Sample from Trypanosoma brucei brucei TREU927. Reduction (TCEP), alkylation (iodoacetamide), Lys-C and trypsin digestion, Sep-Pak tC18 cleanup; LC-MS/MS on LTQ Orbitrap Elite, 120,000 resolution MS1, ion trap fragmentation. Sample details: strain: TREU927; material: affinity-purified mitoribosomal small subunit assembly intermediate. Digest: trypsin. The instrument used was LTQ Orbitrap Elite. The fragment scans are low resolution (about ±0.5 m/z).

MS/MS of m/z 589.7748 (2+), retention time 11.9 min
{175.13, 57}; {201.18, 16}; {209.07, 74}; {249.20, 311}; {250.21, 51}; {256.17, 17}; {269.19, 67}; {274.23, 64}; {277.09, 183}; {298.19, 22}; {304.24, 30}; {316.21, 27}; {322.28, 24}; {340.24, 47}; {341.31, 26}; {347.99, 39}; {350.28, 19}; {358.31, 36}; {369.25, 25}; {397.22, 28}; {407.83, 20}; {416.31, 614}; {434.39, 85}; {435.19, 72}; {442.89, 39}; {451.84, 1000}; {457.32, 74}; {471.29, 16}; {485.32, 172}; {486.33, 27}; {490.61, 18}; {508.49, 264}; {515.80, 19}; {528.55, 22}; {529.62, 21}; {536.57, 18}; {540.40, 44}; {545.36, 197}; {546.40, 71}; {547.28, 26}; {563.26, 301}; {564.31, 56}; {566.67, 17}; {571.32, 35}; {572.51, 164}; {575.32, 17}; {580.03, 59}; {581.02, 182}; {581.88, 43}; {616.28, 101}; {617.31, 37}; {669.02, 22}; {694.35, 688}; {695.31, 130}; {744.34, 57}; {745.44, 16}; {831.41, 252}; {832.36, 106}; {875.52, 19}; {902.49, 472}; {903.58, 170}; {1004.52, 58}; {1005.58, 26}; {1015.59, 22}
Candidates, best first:
#1 YLAHMQMER, 99%
PTMs: none; Theoretical neutral mass: 1177.5372 Da; Bond coverage: 8 of 8; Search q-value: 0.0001; Protein: Kinteoplast poly(A) polymerase complex 1 subunit (Tb11.01.7510, Q381K1); Neutral mass: 1177.535 Da; Residues the ladder does not order: none
What each peak is:
{175.13, 57} (y1); {201.18, 16} (unassigned); {209.07, 74} (unassigned); {249.20, 311} (a2); {250.21, 51} (unassigned); {256.17, 17} (unassigned); {269.19, 67} (unassigned); {274.23, 64} (unassigned); {277.09, 183} (b2); {298.19, 22} (unassigned); {304.24, 30} (y2); {316.21, 27} (unassigned); {322.28, 24} (unassigned); {340.24, 47} (unassigned); {341.31, 26} (unassigned); {347.99, 39} (unassigned); {350.28, 19} (unassigned); {358.31, 36} (unassigned); {369.25, 25} (unassigned); {397.22, 28} (unassigned); {407.83, 20} (unassigned); {416.31, 614} (y6 2+); {434.39, 85} (unassigned); {435.19, 72} (y3); {442.89, 39} (unassigned); {451.84, 1000} (y7 2+); {457.32, 74} (a4); {471.29, 16} (unassigned); {485.32, 172} (b4); {486.33, 27} (b4 M+1); {490.61, 18} (unassigned); {508.49, 264} (y8 2+); {515.80, 19} (unassigned); {528.55, 22} (unassigned); {529.62, 21} (unassigned); {536.57, 18} (unassigned); {540.40, 44} (unassigned); {545.36, 197} (y4-H2O); {546.40, 71} (y4-H2O M+1); {547.28, 26} (unassigned); {563.26, 301} (y4); {564.31, 56} (y4 M+1); {566.67, 17} (unassigned); {571.32, 35} (unassigned); {572.51, 164} (unassigned); {575.32, 17} (unassigned); {580.03, 59} (unassigned); {581.02, 182} (prec-H2O 2+); {581.88, 43} (unassigned); {616.28, 101} (b5); {617.31, 37} (b5 M+1); {669.02, 22} (unassigned); {694.35, 688} (y5); {695.31, 130} (y5 M+1); {744.34, 57} (b6); {745.44, 16} (b6 M+1); {831.41, 252} (y6); {832.36, 106} (y6 M+1); {875.52, 19} (unassigned); {902.49, 472} (y7); {903.58, 170} (y7 M+1); {1004.52, 58} (b8); {1005.58, 26} (b8 M+1); {1015.59, 22} (y8)